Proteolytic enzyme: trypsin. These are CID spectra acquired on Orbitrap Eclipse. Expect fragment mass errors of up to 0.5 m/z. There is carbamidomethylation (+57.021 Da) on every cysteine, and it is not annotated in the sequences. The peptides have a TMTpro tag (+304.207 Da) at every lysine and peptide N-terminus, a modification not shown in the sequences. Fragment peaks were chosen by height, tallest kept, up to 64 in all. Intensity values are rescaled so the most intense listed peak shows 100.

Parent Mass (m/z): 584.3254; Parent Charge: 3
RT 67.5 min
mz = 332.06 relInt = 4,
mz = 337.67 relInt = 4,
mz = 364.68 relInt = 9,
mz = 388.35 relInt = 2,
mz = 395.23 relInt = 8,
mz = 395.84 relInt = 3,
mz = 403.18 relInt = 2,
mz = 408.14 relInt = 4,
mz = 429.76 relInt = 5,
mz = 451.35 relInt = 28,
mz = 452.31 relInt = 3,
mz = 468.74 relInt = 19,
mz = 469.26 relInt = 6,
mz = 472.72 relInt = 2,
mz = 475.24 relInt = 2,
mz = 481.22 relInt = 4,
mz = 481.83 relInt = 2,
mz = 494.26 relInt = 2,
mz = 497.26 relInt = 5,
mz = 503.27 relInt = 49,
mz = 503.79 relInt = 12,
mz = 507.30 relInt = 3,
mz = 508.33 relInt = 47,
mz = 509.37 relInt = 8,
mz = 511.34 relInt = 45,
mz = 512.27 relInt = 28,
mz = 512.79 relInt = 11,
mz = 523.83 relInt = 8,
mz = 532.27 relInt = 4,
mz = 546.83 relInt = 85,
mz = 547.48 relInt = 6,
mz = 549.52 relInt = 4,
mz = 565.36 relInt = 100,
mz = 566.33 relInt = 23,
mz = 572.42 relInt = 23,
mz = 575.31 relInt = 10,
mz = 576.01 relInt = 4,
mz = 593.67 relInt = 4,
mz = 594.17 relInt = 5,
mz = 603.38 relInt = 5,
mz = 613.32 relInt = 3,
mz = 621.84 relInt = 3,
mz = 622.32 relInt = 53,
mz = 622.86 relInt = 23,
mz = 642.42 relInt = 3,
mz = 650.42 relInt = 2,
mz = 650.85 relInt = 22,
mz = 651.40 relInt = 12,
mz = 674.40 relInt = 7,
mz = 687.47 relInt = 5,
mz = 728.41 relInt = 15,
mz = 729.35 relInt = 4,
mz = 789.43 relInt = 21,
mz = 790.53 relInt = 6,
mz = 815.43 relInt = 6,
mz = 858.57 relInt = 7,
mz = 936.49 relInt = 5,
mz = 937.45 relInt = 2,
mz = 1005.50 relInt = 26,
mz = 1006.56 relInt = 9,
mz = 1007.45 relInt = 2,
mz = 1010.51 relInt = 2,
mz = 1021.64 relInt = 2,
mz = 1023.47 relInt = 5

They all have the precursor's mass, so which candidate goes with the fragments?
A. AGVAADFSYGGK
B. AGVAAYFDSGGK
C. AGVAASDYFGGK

A, i.e. AGVAADFSYGGK. Looking at matched b and y ions, we get 14 for A, 6 for B and 6 for C.

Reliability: 99%
Assigned peaks:
- 364.68: y4++
- 395.23: b6++
- 451.35: y1
- 452.31: y1 13C
- 468.74: b7++
- 481.83: y6++
- 503.27: b8-H2O++
- 508.33: y2
- 509.37: y2 13C
- 532.27: b3
- 565.36: y3
- 566.33: y3 13C
- 603.38: b4
- 622.32: b10++
- 650.85: b11++ or y10-H2O++
- 674.40: b5
- 728.41: y4
- 729.35: y4 13C
- 789.43: b6
- 790.53: b6 13C
- 815.43: y5
- 936.49: b7
- 937.45: b7 13C
- 1005.50: b8-H2O
- 1006.56: b8-H2O 13C
- 1023.47: b8